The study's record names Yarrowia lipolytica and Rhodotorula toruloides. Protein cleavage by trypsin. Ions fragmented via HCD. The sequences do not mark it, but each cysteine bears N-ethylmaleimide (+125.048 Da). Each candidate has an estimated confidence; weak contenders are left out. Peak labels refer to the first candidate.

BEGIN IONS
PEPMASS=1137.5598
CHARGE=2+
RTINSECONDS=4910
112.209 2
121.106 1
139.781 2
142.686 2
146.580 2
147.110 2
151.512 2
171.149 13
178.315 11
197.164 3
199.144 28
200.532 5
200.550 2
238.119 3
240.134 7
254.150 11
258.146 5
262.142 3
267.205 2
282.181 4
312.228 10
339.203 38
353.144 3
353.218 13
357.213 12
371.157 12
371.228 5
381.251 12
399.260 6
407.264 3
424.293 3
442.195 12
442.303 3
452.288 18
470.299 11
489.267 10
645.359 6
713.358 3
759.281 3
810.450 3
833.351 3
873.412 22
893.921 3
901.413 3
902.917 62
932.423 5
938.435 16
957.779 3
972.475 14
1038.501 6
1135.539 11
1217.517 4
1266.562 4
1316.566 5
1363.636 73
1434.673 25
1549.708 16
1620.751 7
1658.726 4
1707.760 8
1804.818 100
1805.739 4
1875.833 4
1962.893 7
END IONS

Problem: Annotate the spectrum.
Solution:
147.110 y1
171.149 a2
199.144 b2
262.142 y2
312.228 b3
357.213 y3-18
371.157 internal PSAD
371.228 internal VISA
381.251 b4-18
399.260 b4
442.195 internal PSADA
442.303 a5
452.288 b5-18
470.299 b5
489.267 y4
645.359 y6
873.412 y7
893.921 y16-18^2
902.917 y16^2
938.435 y17^2
972.475 y8
1038.501 y19^2
1135.539 y9
1266.562 y10
1363.636 y11
1434.673 y12
1549.708 y13
1620.751 y14
1707.760 y15
1804.818 y16
1875.833 y17
1962.893 y18

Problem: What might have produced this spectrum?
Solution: VVISAPSADAPMYVCGVNLDK (high)

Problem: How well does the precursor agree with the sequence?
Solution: The mass error is -0.9 ppm, as the calculated m/z is 1137.5609.

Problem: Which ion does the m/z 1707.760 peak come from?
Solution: Ion y15 is the peak at m/z 1707.760: the last 15 residues (SADAPMYVCGVNLDK), charge 1+.